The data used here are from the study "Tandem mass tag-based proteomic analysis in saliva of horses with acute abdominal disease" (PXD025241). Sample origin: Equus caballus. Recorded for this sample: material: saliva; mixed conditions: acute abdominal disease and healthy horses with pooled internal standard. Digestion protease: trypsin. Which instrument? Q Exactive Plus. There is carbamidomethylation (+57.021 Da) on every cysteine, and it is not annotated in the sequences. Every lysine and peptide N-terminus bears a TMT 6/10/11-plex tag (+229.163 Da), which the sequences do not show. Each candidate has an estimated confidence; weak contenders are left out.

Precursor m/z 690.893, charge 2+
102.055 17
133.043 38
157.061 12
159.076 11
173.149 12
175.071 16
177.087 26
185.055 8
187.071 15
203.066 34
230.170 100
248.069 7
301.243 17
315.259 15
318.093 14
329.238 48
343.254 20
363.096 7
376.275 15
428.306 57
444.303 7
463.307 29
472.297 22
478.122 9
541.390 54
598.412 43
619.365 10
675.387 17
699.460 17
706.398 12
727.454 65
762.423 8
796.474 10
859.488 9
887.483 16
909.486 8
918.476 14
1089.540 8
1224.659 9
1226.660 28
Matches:
- LEFSPDSK, 99%
Modifications: only the fixed ones
Monoisotopic mass: 1379.7702 Da
Bonds covered: 6 of 7
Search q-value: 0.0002
Peptide ends: one end was not made by the enzyme
Order not fixed by the main ion series: P5-D6
Annotated peaks: 230.17 cleaved tag, 463.31 y2, 472.30 b2, 343.25 b1, 675.39 y4, 102.06 imm. E, 315.26 a1, 376.28 y1, 918.48 b6, 706.40 b4, 619.37 b3, 909.49 y6, 762.42 y5, 444.30 a2